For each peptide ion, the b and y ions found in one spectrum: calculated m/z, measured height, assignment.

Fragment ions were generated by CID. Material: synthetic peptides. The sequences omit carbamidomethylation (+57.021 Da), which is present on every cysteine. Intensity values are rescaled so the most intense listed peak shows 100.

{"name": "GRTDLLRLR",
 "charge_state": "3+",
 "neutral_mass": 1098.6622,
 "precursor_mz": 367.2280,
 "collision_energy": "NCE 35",
 "moz": [144.605, 158.092, 175.119, 214.130, 215.606, 222.656, 272.148, 279.198, 288.203, 315.178, 328.690, 335.740, 393.253, 406.741, 430.204, 443.777, 463.283, 543.289, 557.388, 656.373, 670.472, 785.499],
 "h": [1, 1, 4, 1, 1, 1, 1, 1, 4, 2, 1, 100, 2, 8, 35, 10, 2, 5, 1, 1, 1, 1],
 "assignment": ["y2++", "b3++", "y1", "b2", "b4++", "y3++", "b5++", "y4++", "y2", "b3", "b6++", "y5++", "y6++", "b7++", "b4", "y7++", "b8++", "b5", "y4", "b6", "y5", "y6"]}

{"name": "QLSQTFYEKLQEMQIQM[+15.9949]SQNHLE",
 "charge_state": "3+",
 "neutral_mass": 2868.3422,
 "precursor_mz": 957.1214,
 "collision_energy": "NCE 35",
 "moz": [329.182, 364.172, 398.203, 437.690, 457.241, 501.719, 512.246, 558.261, 558.288, 563.282, 622.290, 640.305, 683.854, 687.811, 705.357, 727.337, 748.375, 752.332, 813.895, 816.361, 868.420, 872.903, 874.372, 934.467, 997.463, 998.496, 1001.472, 1002.431, 1072.014, 1083.004, 1115.515, 1115.530, 1125.557, 1179.559, 1207.062, 1236.580, 1238.642, 1243.574, 1271.091, 1305.110, 1366.700, 1371.149, 1374.614, 1495.743, 1503.657, 1626.783, 1631.715, 1744.799, 1754.842, 1867.926],
 "h": [5, 2, 8, 1, 9, 5, 14, 11, 11, 6, 23, 26, 17, 26, 18, 97, 10, 12, 25, 30, 38, 39, 89, 90, 15, 33, 20, 100, 18, 21, 66, 66, 7, 22, 10, 5, 16, 23, 9, 8, 9, 8, 15, 7, 15, 3, 2, 1, 3, 1],
 "assignment": ["b3", "y6++", "y3", "y7++", "b4", "y8++", "y4", "y9++", "b5", "b9++", "y10++", "y5", "b11++", "y11++", "b6", "y6", "b12++", "y12++", "b13++", "y13++", "b7", "y14++", "y7", "b15++", "b8", "b16++", "y16++", "y8", "b17++", "y17++", "y9", "b18++", "b9", "b19++", "y19++", "b20++", "b10", "y10", "y20++", "b21++", "b11", "y22++", "y11", "b12", "y12", "b13", "y13", "y14", "b14", "b15"]}

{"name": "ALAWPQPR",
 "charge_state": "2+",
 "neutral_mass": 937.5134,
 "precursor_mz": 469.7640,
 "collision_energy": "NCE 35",
 "moz": [175.119, 185.128, 249.145, 256.166, 272.172, 342.185, 377.703, 400.230, 434.245, 442.245, 497.283, 539.298, 667.356, 683.362, 754.399, 764.409, 867.484],
 "h": [1, 11, 2, 11, 5, 8, 14, 3, 3, 54, 100, 2, 4, 19, 28, 1, 1],
 "assignment": ["y1", "b2", "y4++", "b3", "y2", "y5++", "y6++", "y3", "y7++", "b4", "y4", "b5", "b6", "y5", "y6", "b7", "y7"]}

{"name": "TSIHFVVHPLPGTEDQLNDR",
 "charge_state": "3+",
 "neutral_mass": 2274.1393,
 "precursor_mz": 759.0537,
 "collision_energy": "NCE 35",
 "moz": [220.119, 259.140, 290.146, 302.171, 323.169, 343.187, 380.683, 392.721, 404.189, 439.230, 445.204, 461.251, 495.728, 509.777, 517.273, 524.239, 566.319, 572.765, 586.298, 629.307, 643.356, 645.331, 677.833, 685.367, 784.435, 795.897, 815.915, 845.431, 879.944, 889.401, 918.966, 921.494, 987.495, 990.449, 993.508, 1018.547, 1044.037, 1047.470, 1051.021, 1087.553, 1131.631, 1144.523, 1228.684, 1257.607, 1285.705, 1354.660, 1386.753, 1491.719, 1515.795, 1590.787],
 "h": [1, 1, 1, 1, 1, 1, 1, 1, 2, 4, 1, 26, 2, 16, 2, 1, 78, 63, 6, 3, 2, 11, 26, 6, 12, 2, 9, 10, 1, 5, 26, 29, 17, 4, 2, 2, 2, 5, 6, 1, 20, 100, 1, 2, 1, 5, 1, 1, 1, 1],
 "assignment": ["b4++", "y4++", "y2", "b3", "y5++", "b6++", "y6++", "b7++", "y3", "b4", "y7++", "b8++", "y8++", "b9++", "y4", "y9++", "b10++", "y10++", "b5", "y11++", "b12++", "y5", "y12++", "b6", "b7", "y14++", "b15++", "y15++", "b16++", "y7", "y16++", "b8", "y17++", "y8", "b18++", "b9", "y18++", "y9", "b19++", "y19++", "b10", "y10", "b11", "y11", "b12", "y12", "b13", "y13", "b14", "y14"]}

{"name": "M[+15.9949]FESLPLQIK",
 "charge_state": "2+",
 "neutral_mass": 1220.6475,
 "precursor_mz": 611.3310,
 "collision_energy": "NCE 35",
 "moz": [260.197, 295.111, 299.700, 356.242, 388.255, 424.154, 464.279, 501.340, 511.186, 537.813, 598.392, 624.270, 711.476, 721.323, 798.508, 834.407, 927.551, 962.465, 1074.619, 1075.549],
 "h": [5, 25, 1, 1, 4, 36, 1, 2, 8, 1, 100, 11, 18, 1, 57, 2, 41, 6, 3, 7],
 "assignment": ["y2", "b2", "y5++", "y6++", "y3", "b3", "y8++", "y4", "b4", "y9++", "y5", "b5", "y6", "b6", "y7", "b7", "y8", "b8", "y9", "b9"]}

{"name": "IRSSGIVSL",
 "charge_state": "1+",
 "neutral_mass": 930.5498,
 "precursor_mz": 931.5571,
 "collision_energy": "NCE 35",
 "moz": [270.192, 357.224, 444.257, 501.278, 614.362, 662.372, 713.430, 800.462, 818.473],
 "h": [2, 1, 3, 4, 3, 1, 7, 17, 100],
 "assignment": ["b2", "b3", "b4", "b5", "b6", "y7", "b7", "b8", "y8"]}

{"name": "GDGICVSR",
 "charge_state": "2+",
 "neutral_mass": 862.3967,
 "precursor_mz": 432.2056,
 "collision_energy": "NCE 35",
 "moz": [173.056, 175.119, 230.077, 261.129, 262.151, 317.671, 343.161, 346.181, 361.219, 403.695, 503.192, 521.250, 602.260, 634.334, 689.292, 691.356],
 "h": [2, 3, 2, 2, 12, 2, 21, 12, 11, 2, 3, 100, 5, 2, 1, 7],
 "assignment": ["b2", "y1", "b3", "y4++", "y2", "y5++", "b4", "y6++", "y3", "y7++", "b5", "y4", "b6", "y5", "b7", "y6"]}

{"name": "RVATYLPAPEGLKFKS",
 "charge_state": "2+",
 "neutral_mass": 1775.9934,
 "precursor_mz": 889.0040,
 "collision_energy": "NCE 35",
 "moz": [256.177, 327.214, 381.213, 428.262, 453.258, 485.279, 509.308, 537.303, 578.311, 591.325, 622.392, 634.854, 675.377, 679.414, 698.901, 704.409, 761.419, 772.435, 801.462, 808.456, 836.483, 872.499, 905.509, 969.552, 976.546, 1073.599, 1098.594, 1155.616, 1186.683, 1268.700, 1349.746, 1396.795, 1450.794, 1521.831, 1543.863, 1620.900],
 "h": [1, 1, 3, 3, 1, 1, 4, 2, 2, 7, 1, 2, 1, 8, 3, 40, 1, 64, 5, 2, 100, 39, 11, 4, 2, 19, 22, 9, 4, 31, 2, 19, 1, 1, 4, 1],
 "assignment": ["b2", "b3", "y3", "b4", "y8++", "b9++", "y4", "y10++", "b11++", "b5", "y5", "b12++", "y12++", "y6", "b13++", "b6", "y14++", "b14++", "b7", "y7", "b15++", "b8", "y8", "b9", "y9", "y10", "b10", "b11", "y11", "b12", "y12", "b13", "y13", "y14", "b14", "y15"]}

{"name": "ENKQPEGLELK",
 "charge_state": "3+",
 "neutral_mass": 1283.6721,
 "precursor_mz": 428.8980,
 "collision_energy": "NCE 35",
 "moz": [130.602, 147.113, 195.123, 244.093, 251.665, 260.197, 280.176, 299.153, 344.697, 363.674, 372.188, 389.239, 392.185, 393.224, 457.253, 500.246, 502.324, 513.249, 521.301, 559.345, 569.791, 578.322, 597.299, 688.388, 785.440],
 "h": [1, 2, 1, 1, 3, 13, 5, 1, 1, 1, 2, 9, 1, 81, 1, 1, 9, 8, 13, 100, 1, 2, 1, 5, 3],
 "assignment": ["y2++", "y1", "y3++", "b2", "y4++", "y2", "y5++", "b5++", "y6++", "b6++", "b3", "y3", "b7++", "y7++", "y8++", "b4", "y4", "b9++", "y9++", "y5", "b10++", "y10++", "b5", "y6", "y7"]}

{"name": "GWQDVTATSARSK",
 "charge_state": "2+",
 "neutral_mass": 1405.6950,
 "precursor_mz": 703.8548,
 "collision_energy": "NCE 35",
 "moz": [234.145, 244.108, 325.185, 372.167, 390.246, 411.227, 460.762, 461.283, 487.194, 518.275, 548.315, 582.304, 586.262, 587.286, 649.363, 675.344, 687.310, 720.400, 758.347, 821.448, 859.394, 920.516, 946.427, 1017.464, 1035.543, 1163.601, 1173.565, 1260.597],
 "h": [5, 14, 1, 7, 6, 3, 2, 10, 22, 9, 34, 100, 21, 4, 34, 16, 14, 28, 10, 77, 7, 34, 1, 4, 29, 38, 5, 12],
 "assignment": ["y2", "b2", "y6++", "b3", "y3", "y8++", "y9++", "y4", "b4", "y10++", "y5", "y11++", "b5", "b11++", "y6", "y12++", "b6", "y7", "b7", "y8", "b8", "y9", "b9", "b10", "y10", "y11", "b11", "b12"]}

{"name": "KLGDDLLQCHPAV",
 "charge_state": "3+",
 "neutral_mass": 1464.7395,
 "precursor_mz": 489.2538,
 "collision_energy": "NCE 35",
 "moz": [150.108, 189.123, 212.121, 242.186, 265.134, 286.176, 292.136, 299.208, 321.676, 356.166, 378.219, 412.708, 414.235, 423.235, 442.248, 469.250, 522.263, 526.763, 529.262, 583.266, 584.277, 590.793, 639.319, 642.346, 669.330, 674.838, 711.324, 755.430, 824.408, 883.488, 937.492, 1043.519, 1052.519, 1180.578],
 "h": [1, 1, 1, 4, 1, 7, 7, 1, 5, 58, 53, 34, 3, 11, 31, 7, 12, 1, 10, 81, 25, 12, 5, 100, 4, 77, 93, 40, 7, 3, 1, 1, 1, 1],
 "assignment": ["b3++", "y2", "y4++", "b2", "b5++", "y3", "y5++", "b3", "b6++", "y6++", "b7++", "y7++", "b4", "y4", "b8++", "y8++", "b9++", "y9++", "b5", "y5", "y10++", "b10++", "b11++", "b6", "y12++", "b12++", "y6", "b7", "y7", "b8", "y8", "b9", "y9", "b10"]}

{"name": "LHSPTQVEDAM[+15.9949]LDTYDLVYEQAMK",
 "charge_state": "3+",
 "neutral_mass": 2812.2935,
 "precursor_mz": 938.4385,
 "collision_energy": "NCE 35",
 "moz": [278.153, 338.182, 349.190, 382.208, 385.181, 435.235, 446.730, 477.249, 491.257, 504.243, 536.283, 539.762, 606.292, 613.280, 630.302, 664.341, 669.822, 680.826, 727.335, 738.340, 763.410, 769.355, 777.859, 794.882, 859.391, 868.400, 868.423, 892.452, 903.918, 916.904, 961.432, 973.446, 981.507, 1007.479, 1022.980, 1025.953, 1078.516, 1096.534, 1104.512, 1139.516, 1169.033, 1225.552, 1238.567, 1259.598, 1268.581, 1282.083, 1334.101, 1338.636, 1350.612, 1360.645, 1453.663, 1475.672, 1554.710, 1588.756, 1717.774, 1735.792, 1832.801],
 "h": [2, 2, 5, 1, 3, 1, 2, 13, 6, 1, 2, 2, 26, 10, 2, 5, 14, 5, 16, 4, 22, 100, 15, 10, 32, 50, 50, 11, 3, 31, 1, 30, 24, 9, 87, 5, 7, 51, 41, 2, 36, 7, 5, 35, 39, 3, 54, 7, 3, 15, 4, 18, 2, 3, 1, 1, 1],
 "assignment": ["y2", "b3", "y3", "b7++", "y6++", "b4", "b8++", "y4", "y8++", "b9++", "b5", "b10++", "y5", "b11++", "y10++", "b6", "b12++", "y11++", "b13++", "y12++", "b7", "y6", "b14++", "y13++", "b15++", "y14++", "y7", "b8", "y15++", "b16++", "y16++", "b17++", "y8", "b9", "b18++", "y17++", "b10", "y9", "b19++", "y19++", "b20++", "b11", "y21++", "y10", "b22++", "y22++", "b23++", "b12", "y23++", "y11", "b13", "y12", "b14", "y13", "b15", "y14", "b16"]}

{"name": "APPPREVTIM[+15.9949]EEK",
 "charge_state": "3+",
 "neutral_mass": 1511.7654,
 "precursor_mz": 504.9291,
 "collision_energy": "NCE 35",
 "moz": [147.113, 169.097, 203.103, 260.156, 266.150, 276.155, 333.162, 363.203, 374.211, 433.220, 481.277, 497.742, 519.304, 552.233, 619.316, 624.319, 648.346, 665.317, 672.845, 721.371, 747.415, 766.365, 848.462, 865.434, 994.476],
 "h": [1, 5, 1, 1, 1, 2, 1, 1, 1, 1, 12, 2, 1, 1, 3, 6, 1, 2, 100, 2, 1, 1, 1, 1, 1],
 "assignment": ["y1", "b2", "y3++", "b5++", "b3", "y2", "y5++", "b4", "b7++", "y7++", "b9++", "y8++", "b5", "y4", "b11++", "y10++", "b6", "y5", "y11++", "y12++", "b7", "y6", "b8", "y7", "y8"]}

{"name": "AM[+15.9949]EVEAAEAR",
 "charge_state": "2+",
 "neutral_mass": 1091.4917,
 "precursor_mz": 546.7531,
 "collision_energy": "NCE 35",
 "moz": [175.119, 219.080, 246.156, 259.140, 348.122, 373.196, 375.199, 437.717, 446.236, 447.191, 511.235, 517.273, 576.233, 646.315, 647.271, 718.308, 745.384, 847.350, 874.427, 918.387, 1021.462],
 "h": [3, 32, 13, 1, 24, 1, 24, 2, 32, 55, 19, 41, 15, 100, 40, 13, 42, 11, 92, 4, 1],
 "assignment": ["y1", "b2", "y2", "y5++", "b3", "y7++", "y3", "y8++", "y4", "b4", "y9++", "y5", "b5", "y6", "b6", "b7", "y7", "b8", "y8", "b9", "y9"]}